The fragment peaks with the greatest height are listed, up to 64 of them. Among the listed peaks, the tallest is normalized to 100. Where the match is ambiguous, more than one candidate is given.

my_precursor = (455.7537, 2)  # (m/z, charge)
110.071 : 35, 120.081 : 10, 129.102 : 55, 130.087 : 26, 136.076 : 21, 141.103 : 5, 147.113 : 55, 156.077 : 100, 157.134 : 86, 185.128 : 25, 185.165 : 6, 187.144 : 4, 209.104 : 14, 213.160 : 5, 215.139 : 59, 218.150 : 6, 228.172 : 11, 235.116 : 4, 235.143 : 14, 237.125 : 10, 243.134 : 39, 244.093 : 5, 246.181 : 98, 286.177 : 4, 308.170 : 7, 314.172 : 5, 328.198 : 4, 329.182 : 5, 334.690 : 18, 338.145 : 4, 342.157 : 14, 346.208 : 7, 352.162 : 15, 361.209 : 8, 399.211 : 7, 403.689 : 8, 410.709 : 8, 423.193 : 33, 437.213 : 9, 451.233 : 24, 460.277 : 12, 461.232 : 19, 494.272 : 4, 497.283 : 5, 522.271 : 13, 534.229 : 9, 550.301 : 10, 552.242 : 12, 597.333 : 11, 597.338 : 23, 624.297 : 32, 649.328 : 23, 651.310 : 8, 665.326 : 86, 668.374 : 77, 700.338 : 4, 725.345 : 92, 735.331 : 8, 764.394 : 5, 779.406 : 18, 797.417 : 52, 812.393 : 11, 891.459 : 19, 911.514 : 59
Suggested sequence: IEAHVDVK
Certainty: 0.99
Close rivals: -
Chemical formula: C40H67N11O13
Monoisotopic mass: 909.4920 Da
Bond coverage: 7 of 7
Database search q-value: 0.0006
Source protein: Small ribosomal subunit protein eS1 (RPS3A, P61247)
Protein positions: 121-128
Protein's organism: Homo sapiens
Neutral mass: 909.493 Da
Termini: one end was not made by the enzyme
Fragment assignments: H immonium = 110.071, y(1)-H2O = 129.102, y(1)-NH3 = 130.087, y(1) = 147.113, internal-AH = 209.104, a(2) = 215.139, y(2)-H2O = 228.172, b(2) = 243.134, y(2) = 246.181, a(3) = 286.177, internal-AHV = 308.170, b(3) = 314.172, y(6)++ = 334.690, internal-EAH = 338.145, internal-HVD = 352.162, y(3) = 361.209, y(7)++ = 399.211, internal-EAHV = 437.213, b(4) = 451.233, y(4) = 460.277, b(5) = 550.301, y(5) = 597.338, b(6) = 665.326, y(6) = 668.374, b(7) = 764.394, y(7)-H2O = 779.406, y(7) = 797.417

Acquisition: The sample was taken from Homo sapiens. Recorded for this sample: strain: HEK293T; material: cell lysate immunoprecipitate; genotype: overexpression of tagged ZMYND8, ubiquitin and SPOP. Digestion enzyme: trypsin. Recorded on LTQ Orbitrap Elite. Multiply charged fragments may be listed at their singly charged m/z, since the data were charge-deconvoluted.